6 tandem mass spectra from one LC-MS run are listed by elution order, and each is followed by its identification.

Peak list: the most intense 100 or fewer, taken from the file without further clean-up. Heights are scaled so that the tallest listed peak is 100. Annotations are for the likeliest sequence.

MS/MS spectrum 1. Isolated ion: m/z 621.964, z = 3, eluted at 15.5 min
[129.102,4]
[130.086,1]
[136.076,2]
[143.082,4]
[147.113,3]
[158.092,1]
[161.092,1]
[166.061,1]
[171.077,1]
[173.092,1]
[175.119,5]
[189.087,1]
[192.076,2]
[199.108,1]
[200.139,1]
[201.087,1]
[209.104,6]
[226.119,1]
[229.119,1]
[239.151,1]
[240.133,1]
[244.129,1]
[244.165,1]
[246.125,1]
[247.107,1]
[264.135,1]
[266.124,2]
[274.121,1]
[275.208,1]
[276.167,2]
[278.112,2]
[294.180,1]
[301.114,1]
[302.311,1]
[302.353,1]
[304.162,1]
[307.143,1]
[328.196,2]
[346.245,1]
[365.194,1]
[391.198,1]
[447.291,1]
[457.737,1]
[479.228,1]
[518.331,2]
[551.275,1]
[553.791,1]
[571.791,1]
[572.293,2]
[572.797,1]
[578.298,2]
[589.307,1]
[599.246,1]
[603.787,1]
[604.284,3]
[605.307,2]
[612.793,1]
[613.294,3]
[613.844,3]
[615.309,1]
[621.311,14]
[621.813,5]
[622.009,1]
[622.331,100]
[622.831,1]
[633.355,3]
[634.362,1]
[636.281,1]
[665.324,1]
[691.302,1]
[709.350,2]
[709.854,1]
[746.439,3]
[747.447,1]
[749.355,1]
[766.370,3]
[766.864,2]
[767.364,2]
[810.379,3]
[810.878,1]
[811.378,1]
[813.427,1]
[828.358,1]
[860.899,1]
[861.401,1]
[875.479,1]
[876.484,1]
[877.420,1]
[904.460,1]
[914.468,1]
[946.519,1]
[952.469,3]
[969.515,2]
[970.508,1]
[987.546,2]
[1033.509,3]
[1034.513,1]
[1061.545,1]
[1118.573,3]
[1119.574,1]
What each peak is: 147.113 [y1], 275.208 [y2], 346.245 [y3], 447.291 [y4], 518.331 [y5], 633.355 [y6], 746.439 [y7], 875.479 [y8], 946.519 [y9], 1061.545 [y10], 1118.573 [y11], 709.350 [y14^2], 810.379 [y16^2], 860.899 [y17^2], 143.082 [b2], 244.129 [b3], 129.102 [y1-H2O], 130.086 [y1-NH3], 551.275 [y11-NH3^2], 615.309 [y12-NH3^2], 226.119 [b3-H2O], 599.246 [b7-H2O], 301.114 [QGD internal], 634.362 [y6 isotope], 709.854 [y14^2 isotope], 747.447 [y7 isotope], 810.878 [y16^2 isotope], 811.378 [y16^2 2nd isotope], 861.401 [y17^2 isotope], 876.484 [y8 isotope], 1119.574 [y11 isotope]
Possible sequences:
* AATSN(deam)GNQGDAEIDATAKK isolated at M+1 - 90%
Modified residues: deamidation on N5
Order not shown by the fragments: S4-N5, G6-Q8

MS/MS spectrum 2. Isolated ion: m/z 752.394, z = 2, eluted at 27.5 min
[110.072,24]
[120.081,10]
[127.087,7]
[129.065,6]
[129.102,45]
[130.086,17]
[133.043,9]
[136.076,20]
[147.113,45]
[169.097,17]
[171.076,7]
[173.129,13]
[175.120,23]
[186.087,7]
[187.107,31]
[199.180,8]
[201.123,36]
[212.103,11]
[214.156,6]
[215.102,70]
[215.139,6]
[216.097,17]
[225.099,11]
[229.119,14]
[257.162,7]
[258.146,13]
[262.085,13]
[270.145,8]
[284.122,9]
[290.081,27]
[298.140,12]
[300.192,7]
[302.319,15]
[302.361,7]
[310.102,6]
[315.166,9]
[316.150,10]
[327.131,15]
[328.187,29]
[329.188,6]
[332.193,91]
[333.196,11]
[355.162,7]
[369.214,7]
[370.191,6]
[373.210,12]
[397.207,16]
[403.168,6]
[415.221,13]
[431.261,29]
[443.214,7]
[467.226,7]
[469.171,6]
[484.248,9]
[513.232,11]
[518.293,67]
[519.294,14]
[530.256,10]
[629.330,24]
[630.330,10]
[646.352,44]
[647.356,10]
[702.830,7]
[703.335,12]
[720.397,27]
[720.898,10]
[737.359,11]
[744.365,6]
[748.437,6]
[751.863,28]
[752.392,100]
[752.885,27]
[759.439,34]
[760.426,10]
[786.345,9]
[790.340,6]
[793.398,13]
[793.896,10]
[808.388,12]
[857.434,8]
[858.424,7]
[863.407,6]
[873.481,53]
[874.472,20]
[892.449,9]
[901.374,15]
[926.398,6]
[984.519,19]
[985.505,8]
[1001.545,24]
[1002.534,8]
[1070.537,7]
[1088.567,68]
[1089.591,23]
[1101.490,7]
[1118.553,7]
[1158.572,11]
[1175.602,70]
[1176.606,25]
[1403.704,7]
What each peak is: 147.113 [y1], 332.193 [y3], 431.261 [y4], 518.293 [y5], 646.352 [y6], 759.439 [y7], 873.481 [y8], 1001.545 [y9], 1088.567 [y10], 1175.602 [y11], 1403.704 [y13], 215.102 [b2], 328.187 [b3], 415.221 [b4], 857.434 [b8], 985.505 [b9], 129.102 [y1-H2O], 130.086 [y1-NH3], 257.162 [y2-H2O], 258.146 [y2-NH3], 315.166 [y3-NH3], 629.330 [y6-NH3], 984.519 [y9-NH3], 1158.572 [y11-NH3], 397.207 [b4-H2O], 484.248 [b5-H2O], 187.107 [a2], 300.192 [a3], 173.129 [LS-CO internal], 186.087 [GQ internal], 201.123 [LS internal], 216.097 [SQ internal], 229.119 [DL internal], 298.140 [DLS-H2O internal], 316.150 [DLS internal], 329.188 [b3 isotope], 333.196 [y3 isotope], 519.294 [y5 isotope], 630.330 [y6-NH3 isotope], 647.356 [y6 isotope], 1176.606 [y11 isotope]
Possible sequences:
* VDLSSQNLQSVGQK isolated at M+1 - 99%
Modified residues: none
Protein: Uncharacterized protein (QR46_3589, A0A132NQP2)
Order not shown by the fragments: G12-Q13

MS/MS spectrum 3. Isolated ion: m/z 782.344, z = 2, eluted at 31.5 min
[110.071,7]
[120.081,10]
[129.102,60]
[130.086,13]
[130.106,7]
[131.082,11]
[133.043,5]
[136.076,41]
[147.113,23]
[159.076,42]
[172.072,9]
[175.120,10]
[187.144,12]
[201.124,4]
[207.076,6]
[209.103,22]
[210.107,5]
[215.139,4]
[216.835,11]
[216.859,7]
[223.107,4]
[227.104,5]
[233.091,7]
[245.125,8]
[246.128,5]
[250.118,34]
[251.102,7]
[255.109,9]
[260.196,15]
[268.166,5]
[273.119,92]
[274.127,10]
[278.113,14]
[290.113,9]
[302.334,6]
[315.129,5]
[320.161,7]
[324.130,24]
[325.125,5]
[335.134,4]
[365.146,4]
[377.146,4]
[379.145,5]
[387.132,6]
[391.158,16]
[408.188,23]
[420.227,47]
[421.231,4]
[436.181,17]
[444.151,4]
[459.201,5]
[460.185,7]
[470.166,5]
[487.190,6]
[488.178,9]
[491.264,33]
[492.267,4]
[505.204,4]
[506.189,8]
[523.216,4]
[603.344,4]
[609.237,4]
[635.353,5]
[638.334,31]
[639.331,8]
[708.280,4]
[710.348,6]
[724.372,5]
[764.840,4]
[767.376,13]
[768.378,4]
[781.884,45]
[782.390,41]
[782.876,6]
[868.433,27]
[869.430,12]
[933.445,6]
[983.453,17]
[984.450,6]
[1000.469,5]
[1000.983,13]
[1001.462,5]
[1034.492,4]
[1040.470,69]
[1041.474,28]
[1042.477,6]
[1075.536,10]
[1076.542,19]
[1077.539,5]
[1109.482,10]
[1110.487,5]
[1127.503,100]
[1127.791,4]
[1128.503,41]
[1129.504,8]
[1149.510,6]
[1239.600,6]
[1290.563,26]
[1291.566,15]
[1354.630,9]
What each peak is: 147.113 [y1], 260.196 [y2], 420.227 [y3], 491.264 [y4], 638.334 [y5], 767.376 [y6], 983.453 [y8], 1040.470 [y9], 1127.503 [y10], 1290.563 [y11], 159.076 [b2], 273.119 [b3], 436.181 [b4], 523.216 [b5], 129.102 [y1-H2O], 130.086 [y1-NH3], 255.109 [b3-H2O], 505.204 [b5-H2O], 506.189 [b5-NH3], 131.082 [a2], 245.125 [a3], 408.188 [a4], 172.072 [GN internal], 223.107 [YS-CO internal], 233.091 [YS-H2O internal], 250.118 [NY-CO internal], 251.102 [YS internal], 278.113 [NY internal], 335.134 [GNY internal], 365.146 [NYS internal], 379.145 [FAC(cam) internal], 120.081 [imm(F)], 133.043 [imm(C(cam))], 136.076 [imm(Y)], 130.106 [y1-H2O isotope], 421.231 [y3 isotope], 492.267 [y4 isotope], 768.378 [y6 isotope], 984.450 [y8 isotope], 1041.474 [y9 isotope], 1042.477 [y9 2nd isotope], 1128.503 [y10 isotope], 1129.504 [y10 2nd isotope], 1291.566 [y11 isotope]
Possible sequences:
* TGNYSGDTEFAC(cam)LK isolated at M+1 - 99%
Modified residues: carbamidomethylation on C12
Order not shown by the fragments: T1-G2, D7-T8

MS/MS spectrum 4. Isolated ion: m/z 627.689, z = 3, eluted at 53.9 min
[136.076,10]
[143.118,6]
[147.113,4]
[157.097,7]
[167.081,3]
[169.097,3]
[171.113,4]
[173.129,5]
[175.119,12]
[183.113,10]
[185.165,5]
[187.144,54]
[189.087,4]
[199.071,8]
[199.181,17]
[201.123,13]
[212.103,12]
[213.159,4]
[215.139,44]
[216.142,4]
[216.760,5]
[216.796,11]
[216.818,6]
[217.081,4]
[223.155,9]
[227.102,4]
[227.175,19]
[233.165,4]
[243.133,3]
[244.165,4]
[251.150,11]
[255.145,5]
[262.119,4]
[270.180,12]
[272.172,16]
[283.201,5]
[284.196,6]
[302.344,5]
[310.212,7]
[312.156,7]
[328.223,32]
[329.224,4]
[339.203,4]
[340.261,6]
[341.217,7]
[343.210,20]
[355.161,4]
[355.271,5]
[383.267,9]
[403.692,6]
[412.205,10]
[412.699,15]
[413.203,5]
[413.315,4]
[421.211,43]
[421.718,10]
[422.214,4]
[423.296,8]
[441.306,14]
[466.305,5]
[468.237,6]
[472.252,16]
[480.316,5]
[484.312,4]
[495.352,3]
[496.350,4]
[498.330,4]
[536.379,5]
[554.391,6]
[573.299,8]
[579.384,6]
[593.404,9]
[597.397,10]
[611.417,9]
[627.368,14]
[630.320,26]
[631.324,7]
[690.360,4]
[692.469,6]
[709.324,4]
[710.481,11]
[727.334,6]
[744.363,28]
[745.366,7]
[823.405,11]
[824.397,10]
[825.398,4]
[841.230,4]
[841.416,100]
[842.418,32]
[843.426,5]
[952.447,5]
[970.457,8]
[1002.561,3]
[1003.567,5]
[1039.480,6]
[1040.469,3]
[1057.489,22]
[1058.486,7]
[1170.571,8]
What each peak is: 175.119 [y1], 272.172 [y2], 343.210 [y3], 472.252 [y4], 573.299 [y5], 630.320 [y6], 744.363 [y7], 841.416 [y8], 421.211 [y8^2], 970.457 [y9], 1057.489 [y10], 1170.571 [y11], 215.139 [b2], 328.223 [b3], 441.306 [b4], 554.391 [b5], 611.417 [b6], 710.481 [b7], 255.145 [y2-NH3], 727.334 [y7-NH3], 823.405 [y8-H2O], 824.397 [y8-NH3], 412.205 [y8-H2O^2], 412.699 [y8-NH3^2], 952.447 [y9-H2O], 1039.480 [y10-H2O], 1040.469 [y10-NH3], 310.212 [b3-H2O], 423.296 [b4-H2O], 536.379 [b5-H2O], 593.404 [b6-H2O], 692.469 [b7-H2O], 187.144 [a2], 413.315 [a4], 143.118 [LG-CO internal], 157.097 [GV internal], 169.097 [AP internal], 171.113 [LG internal], 173.129 [LS-CO internal], 183.113 [LS-H2O internal], 185.165 [VL-CO internal], 189.087 [SE-CO internal], 199.071 [SE-H2O internal], 199.181 [LL-CO internal], 201.123 [LS internal], 212.103 [PN internal], 213.159 [VL internal], 217.081 [SE internal], 227.102 [EP internal], 227.175 [LL internal], 270.180 [LGV internal], 284.196 [LLG internal], 340.261 [LLL internal], 383.267 [LLGV internal], 216.142 [b2 isotope], 329.224 [b3 isotope], 413.203 [y8-NH3^2 isotope], 631.324 [y6 isotope], 745.366 [y7 isotope], 825.398 [y8-NH3 isotope], 842.418 [y8 isotope], 843.426 [y8 2nd isotope], 1058.486 [y10 isotope]
Possible sequences:
* TLLLLGVLSEPNGTEAPR isolated at M+1 - 99%
Modified residues: none
Order not shown by the fragments: T1-L2

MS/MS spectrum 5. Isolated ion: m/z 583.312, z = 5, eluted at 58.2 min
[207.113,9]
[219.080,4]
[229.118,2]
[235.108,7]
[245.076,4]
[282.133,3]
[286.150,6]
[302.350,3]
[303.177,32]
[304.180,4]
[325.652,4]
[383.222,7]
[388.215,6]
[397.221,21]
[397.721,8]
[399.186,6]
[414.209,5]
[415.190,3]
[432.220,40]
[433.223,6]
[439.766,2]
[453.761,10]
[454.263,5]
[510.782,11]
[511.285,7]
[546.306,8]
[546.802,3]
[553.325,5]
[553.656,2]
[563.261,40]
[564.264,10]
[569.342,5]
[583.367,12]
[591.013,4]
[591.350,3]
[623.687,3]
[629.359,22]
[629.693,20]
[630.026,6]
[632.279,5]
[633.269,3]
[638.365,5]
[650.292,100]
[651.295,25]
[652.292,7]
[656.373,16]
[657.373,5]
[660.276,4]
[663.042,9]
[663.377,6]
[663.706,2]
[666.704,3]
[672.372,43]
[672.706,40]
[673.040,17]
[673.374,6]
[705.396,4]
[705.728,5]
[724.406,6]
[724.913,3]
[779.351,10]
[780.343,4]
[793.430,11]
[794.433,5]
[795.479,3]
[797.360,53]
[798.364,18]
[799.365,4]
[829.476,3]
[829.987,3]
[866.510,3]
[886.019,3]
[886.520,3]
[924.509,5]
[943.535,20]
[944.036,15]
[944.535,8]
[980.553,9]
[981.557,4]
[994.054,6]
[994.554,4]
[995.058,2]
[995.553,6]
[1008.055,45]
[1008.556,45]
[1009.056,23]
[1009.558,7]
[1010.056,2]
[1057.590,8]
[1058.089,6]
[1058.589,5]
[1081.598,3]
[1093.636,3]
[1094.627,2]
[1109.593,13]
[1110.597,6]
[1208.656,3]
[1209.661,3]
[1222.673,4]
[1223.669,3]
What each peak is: 303.177 [y2], 432.220 [y3], 563.261 [y4], 282.133 [y4^2], 650.292 [y5], 325.652 [y5^2], 797.360 [y6], 399.186 [y6^2], 569.342 [b5], 656.373 [b6], 793.430 [b7], 397.221 [b7^2], 453.761 [b8^2], 510.782 [b9^2], 546.306 [b10^2], 724.406 [b13^2], 829.476 [b15^2], 553.325 [b15^3], 886.019 [b16^2], 591.013 [b16^3], 943.535 [b17^2], 629.359 [b17^3], 1008.055 [b18^2], 672.372 [b18^3], 1057.590 [b19^2], 705.396 [b19^3], 286.150 [y2-NH3], 414.209 [y3-H2O], 415.190 [y3-NH3], 632.279 [y5-H2O], 633.269 [y5-NH3], 779.351 [y6-H2O], 638.365 [b6-H2O], 388.215 [b7-H2O^2], 207.113 [FS-CO internal], 219.080 [SM internal], 229.118 [ID internal], 235.108 [FS internal], 245.076 [DE internal], 304.180 [y2 isotope], 397.721 [b7^2 isotope], 433.223 [y3 isotope], 454.263 [b8^2 isotope], 511.285 [b9^2 isotope], 553.656 [b15^3 isotope], 564.264 [y4 isotope], 591.350 [b16^3 isotope], 629.693 [b17^3 isotope], 630.026 [b17^3 2nd isotope], 651.295 [y5 isotope], 652.292 [y5 2nd isotope], 657.373 [b6 isotope], 672.706 [b18^3 isotope], 673.040 [b18^3 2nd isotope], 673.374 [b18^3 3rd isotope], 705.728 [b19^3 isotope], 724.913 [b13^2 isotope], 794.433 [b7 isotope], 798.364 [y6 isotope], 799.365 [y6 2nd isotope], 886.520 [b16^2 isotope], 944.036 [b17^2 isotope], 944.535 [b17^2 2nd isotope], 1008.556 [b18^2 isotope], 1009.056 [b18^2 2nd isotope], 1009.558 [b18^2 3rd isotope], 1058.089 [b19^2 isotope], 1058.589 [b19^2 2nd isotope]
Possible sequences:
* RAELVSHLNASLRPLIDEVFSMEQR isolated at M+2 - 99%
Modified residues: none
Protein: Gamma giardin (QR46_3560, A0A132NQX6)
Order not shown by the fragments: R1-V5, S11-R13, P14-L15, Q24-R25

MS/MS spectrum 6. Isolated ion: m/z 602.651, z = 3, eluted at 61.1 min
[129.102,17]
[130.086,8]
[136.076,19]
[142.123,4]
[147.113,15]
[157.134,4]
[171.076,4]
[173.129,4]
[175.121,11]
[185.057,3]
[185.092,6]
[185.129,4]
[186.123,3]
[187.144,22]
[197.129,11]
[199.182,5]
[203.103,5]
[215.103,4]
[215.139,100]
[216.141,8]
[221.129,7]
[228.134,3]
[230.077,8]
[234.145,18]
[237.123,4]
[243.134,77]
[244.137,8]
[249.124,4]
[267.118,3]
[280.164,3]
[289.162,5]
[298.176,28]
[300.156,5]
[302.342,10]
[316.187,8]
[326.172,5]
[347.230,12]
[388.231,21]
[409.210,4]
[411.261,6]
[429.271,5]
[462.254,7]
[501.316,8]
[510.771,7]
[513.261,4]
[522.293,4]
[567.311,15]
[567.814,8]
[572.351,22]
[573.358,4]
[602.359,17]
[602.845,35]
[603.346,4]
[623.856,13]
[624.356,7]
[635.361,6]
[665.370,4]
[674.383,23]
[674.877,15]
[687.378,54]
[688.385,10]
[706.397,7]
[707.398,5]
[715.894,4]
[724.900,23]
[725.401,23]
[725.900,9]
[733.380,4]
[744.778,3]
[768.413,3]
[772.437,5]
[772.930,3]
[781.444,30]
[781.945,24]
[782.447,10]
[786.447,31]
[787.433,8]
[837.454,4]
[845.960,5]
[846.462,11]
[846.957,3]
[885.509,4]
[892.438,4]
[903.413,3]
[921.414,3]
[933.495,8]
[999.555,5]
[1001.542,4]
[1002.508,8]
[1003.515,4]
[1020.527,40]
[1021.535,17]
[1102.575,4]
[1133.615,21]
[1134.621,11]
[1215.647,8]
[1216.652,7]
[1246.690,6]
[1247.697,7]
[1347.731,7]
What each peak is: 175.121 [y1], 289.162 [y2], 388.231 [y3], 501.316 [y4], 572.351 [y5], 687.378 [y6], 786.447 [y7], 885.509 [y8], 999.555 [y9], 513.261 [b6-H2O], 903.413 [b9-H2O], 573.358 [y5 isotope], 688.385 [y6 isotope]
Possible sequences:
* GATSLTFENVVDALVNR - 99%
Modified residues: none
Order not shown by the fragments: G1-E8

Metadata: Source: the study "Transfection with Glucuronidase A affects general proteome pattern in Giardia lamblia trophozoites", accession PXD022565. The sample under study is from Giardia duodenalis assemblage B. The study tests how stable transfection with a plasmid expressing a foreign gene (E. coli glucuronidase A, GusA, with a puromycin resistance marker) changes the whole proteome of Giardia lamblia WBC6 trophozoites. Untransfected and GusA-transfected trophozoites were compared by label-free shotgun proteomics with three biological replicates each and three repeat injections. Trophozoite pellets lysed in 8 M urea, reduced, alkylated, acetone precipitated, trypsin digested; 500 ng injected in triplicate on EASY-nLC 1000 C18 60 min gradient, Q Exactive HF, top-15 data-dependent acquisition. Sample conditions: strain: WBC6; material: trophozoites; genotype: wild type (untransfected); medium: modified TYI-S-33. The digesting enzyme was trypsin. Which instrument and fragmentation? Q Exactive HF and HCD.